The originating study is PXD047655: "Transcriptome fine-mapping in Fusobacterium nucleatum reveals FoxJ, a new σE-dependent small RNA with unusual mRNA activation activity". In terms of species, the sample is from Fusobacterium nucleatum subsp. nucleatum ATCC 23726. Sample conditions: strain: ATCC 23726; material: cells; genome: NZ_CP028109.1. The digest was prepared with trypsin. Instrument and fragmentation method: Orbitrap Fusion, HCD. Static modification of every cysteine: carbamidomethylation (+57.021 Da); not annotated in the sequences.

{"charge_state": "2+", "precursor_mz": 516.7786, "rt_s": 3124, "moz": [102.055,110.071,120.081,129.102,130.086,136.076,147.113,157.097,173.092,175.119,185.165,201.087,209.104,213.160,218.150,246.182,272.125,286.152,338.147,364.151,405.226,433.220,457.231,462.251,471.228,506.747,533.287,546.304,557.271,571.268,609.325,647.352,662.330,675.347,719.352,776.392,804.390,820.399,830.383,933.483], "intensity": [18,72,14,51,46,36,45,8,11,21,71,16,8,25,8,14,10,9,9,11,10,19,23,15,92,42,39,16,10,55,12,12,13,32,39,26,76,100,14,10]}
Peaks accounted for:
175.119  y(1) +R
405.226  y(3) +MV
462.251  y(4) +G
533.287  y(5) +A
662.330  y(6) +E
719.352  y(7) +G
820.399  y(8) +T
933.483  y(9) +L
213.160  b(2) +VL
185.165  a(2)
102.055  Imm-E
Match: VLTGEAGMVR, 99%
Molecular formula: C43H77N13O14S
Calculated monoisotopic mass: 1031.5434 Da
Precursor mass error: -0.7 ppm
Bonds covered: 8 of 9
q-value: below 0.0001
Taxon: Fusobacterium nucleatum
Order not shown by the fragments: M8-V9
Further peaks fit a co-eluting peptide: REFIEEHAEYVK/3 at m/z 517.26, with y(1) 147.113, y(2) 246.182, b(2) 286.152, b(3) 433.220, b(4) 546.304, y(5) 609.325, b(5) 675.347, b(6) 804.390